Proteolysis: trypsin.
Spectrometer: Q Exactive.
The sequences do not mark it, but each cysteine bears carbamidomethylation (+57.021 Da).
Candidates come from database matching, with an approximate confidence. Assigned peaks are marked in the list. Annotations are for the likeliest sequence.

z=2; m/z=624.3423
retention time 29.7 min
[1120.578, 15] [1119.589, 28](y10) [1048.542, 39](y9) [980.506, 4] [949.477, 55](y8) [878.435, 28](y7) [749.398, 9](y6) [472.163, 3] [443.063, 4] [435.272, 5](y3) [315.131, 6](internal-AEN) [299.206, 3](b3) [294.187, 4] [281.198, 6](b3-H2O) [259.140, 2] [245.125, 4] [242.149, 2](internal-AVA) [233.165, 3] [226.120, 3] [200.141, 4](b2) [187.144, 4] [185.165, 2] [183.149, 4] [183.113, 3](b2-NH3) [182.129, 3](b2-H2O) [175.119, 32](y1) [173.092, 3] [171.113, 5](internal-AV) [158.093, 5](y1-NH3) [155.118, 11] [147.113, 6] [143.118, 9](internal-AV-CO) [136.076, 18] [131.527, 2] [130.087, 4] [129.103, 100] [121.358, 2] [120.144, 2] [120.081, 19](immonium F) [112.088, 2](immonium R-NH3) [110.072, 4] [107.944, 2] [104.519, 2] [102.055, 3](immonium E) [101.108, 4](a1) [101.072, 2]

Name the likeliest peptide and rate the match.
KAVAENAEFIR (prob. 99%)

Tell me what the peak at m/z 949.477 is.
Peak at m/z 949.477, assigned y8: the last 8 residues (AENAEFIR), charge 1+.